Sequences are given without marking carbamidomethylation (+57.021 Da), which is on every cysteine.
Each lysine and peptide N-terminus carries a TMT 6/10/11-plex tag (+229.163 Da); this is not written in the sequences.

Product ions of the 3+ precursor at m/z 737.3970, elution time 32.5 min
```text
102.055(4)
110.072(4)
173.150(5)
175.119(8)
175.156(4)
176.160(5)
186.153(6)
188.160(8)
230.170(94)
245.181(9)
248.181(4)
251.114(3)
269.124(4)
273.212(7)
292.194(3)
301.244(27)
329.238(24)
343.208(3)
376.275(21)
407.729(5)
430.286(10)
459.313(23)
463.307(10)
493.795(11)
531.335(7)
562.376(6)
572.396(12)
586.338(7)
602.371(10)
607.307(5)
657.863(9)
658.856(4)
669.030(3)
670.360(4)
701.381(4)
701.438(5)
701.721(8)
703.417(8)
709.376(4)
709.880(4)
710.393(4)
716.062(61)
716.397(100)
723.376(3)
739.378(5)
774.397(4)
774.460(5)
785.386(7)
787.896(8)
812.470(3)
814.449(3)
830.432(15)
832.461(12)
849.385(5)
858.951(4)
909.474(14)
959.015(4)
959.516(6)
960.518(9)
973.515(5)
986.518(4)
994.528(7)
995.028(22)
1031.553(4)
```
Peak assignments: y1 (376.275), b1 (329.238), b2 (430.286), b3 (531.335), b4 (602.371), b5 (703.417), b6 (832.461), b7 (960.518), b8 (1031.553), b10²⁺ (658.856), b11²⁺ (723.376), b12²⁺ (787.896), y2-CH4SO (459.313), y3-CH4SO (572.396), y4-CH4SO (701.438), b6-H2O (814.449), a1 (301.244), precursor-CH4SO³⁺ (716.062), immonium E (102.055), cleaved tag (230.170), precursor-CH4SO³⁺ M+1 (716.397)
Best hit: VTTATEQAEREEIM(ox)K (prob. 99%)
Mods: oxidation on M14 | Elemental formula: C87[13C]8H162N22[15N]2O33S | Theoretical neutral mass: 2209.1666 Da | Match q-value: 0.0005 | Protein: Protein numb homolog (Numb, Q9QZS3) | Position in protein: 197-211 | Taxon: Mus musculus | Residues whose order the peaks leave open: E9-R10, I13-M14

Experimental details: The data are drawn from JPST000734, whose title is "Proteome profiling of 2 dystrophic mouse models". This one is from Mus musculus. Enzyme used for proteolysis: trypsin. Peptides were fragmented with HCD and the spectra were recorded on Q Exactive.